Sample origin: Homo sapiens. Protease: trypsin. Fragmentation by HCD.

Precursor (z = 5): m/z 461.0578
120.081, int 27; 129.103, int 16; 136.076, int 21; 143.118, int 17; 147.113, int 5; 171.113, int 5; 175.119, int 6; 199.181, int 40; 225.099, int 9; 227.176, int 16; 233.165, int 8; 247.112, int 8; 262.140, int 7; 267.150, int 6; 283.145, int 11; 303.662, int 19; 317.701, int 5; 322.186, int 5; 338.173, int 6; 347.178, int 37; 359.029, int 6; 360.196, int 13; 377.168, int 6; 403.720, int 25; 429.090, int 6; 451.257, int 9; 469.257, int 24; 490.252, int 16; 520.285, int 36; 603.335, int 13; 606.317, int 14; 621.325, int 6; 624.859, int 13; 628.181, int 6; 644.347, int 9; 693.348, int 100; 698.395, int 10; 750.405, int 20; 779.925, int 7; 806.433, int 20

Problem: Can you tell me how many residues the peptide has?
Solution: It contains 19 residues.

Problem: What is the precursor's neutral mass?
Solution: 2300.253 Da, calculated as (m/z − 1.00728) × 5.

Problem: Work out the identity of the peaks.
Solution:
ion	m/z
y1	147.113
y5	621.325
y10++	624.859
y11++	698.395
y12++	779.925
b2	247.112
b3	360.196
b6	644.347
y1-H2O	129.103
immonium F	120.081
immonium Y	136.076

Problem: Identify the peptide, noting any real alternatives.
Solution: M(+15.99)VLVNAVYFKGKWKTPFEK 0.99

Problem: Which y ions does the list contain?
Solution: y1, y5, y10, y11 and y12.

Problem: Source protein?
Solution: Plasminogen activator inhibitor 2 (SERPINB2, P05120), residues 196 to 214.

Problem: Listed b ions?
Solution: b2, b3 and b6.